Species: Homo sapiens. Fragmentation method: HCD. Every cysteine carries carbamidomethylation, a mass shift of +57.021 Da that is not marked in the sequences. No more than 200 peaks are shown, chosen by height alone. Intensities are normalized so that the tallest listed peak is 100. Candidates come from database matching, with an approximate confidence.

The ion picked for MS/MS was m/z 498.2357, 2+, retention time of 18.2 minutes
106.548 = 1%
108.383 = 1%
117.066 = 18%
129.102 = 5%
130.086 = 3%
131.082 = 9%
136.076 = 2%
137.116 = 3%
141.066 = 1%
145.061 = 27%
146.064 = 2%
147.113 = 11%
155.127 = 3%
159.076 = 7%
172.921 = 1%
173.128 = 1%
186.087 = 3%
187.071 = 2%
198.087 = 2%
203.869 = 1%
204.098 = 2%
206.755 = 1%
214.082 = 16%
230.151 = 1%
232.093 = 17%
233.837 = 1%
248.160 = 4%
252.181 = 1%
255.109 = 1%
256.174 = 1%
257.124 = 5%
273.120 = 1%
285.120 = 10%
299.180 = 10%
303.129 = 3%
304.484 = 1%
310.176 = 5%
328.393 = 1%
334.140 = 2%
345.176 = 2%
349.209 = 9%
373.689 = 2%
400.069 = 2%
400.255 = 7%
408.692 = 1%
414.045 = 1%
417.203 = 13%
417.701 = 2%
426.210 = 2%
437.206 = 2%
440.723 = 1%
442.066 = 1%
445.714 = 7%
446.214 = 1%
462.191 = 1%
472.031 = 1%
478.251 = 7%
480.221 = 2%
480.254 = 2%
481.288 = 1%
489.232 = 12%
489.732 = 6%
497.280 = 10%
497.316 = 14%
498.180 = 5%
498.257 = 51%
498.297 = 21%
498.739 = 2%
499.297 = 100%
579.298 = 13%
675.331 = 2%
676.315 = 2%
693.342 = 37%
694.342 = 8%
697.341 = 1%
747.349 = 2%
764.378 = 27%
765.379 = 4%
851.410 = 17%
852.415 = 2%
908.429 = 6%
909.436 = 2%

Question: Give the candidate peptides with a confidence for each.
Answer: SGSANTETTK (0.99)

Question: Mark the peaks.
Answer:
693.342: y6+
764.378: y7+
145.061: b2+
117.066: a2+
232.093: b3+
851.410: y8+
214.082: b3-H2O+
579.298: y5+
417.203: y8-H2O++
489.232: p-H2O++
147.113: y1+
285.120: b4-H2O+
131.082: int(SA-CO)
349.209: y3+
694.342: y6+ isotope
478.251: y4+
445.714: y9-H2O++
159.076: int(SA)
908.429: y9+
489.732: p-H2O++ isotope
129.102: y1-H2O+
765.379: y7+ isotope
248.160: y2+
303.129: b4+
186.087: int(AN)
130.086: y1-NH3+
852.415: y8+ isotope
676.315: y6-NH3+
426.210: y8++
204.098: a3+
909.436: y9+ isotope
675.331: y6-H2O+
417.701: y8-H2O++ isotope
373.689: y7-H2O++
146.064: b2+ isotope
747.349: y7-NH3+
230.151: y2-H2O+
446.214: y9-H2O++ isotope
255.109: int(SAN-H2O)
273.120: int(SAN)
141.066: int(SA-H2O)

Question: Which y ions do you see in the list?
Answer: y1, y2, y3, y4, y5, y6, y7, y8 and y9.

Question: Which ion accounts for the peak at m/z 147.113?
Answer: At m/z 147.113 the ion is y1+, which denotes the last residue (K), charge 1+.

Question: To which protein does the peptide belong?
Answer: Non-selective voltage-gated ion channel VDAC1 (VDAC1, P21796), residues 44 to 53.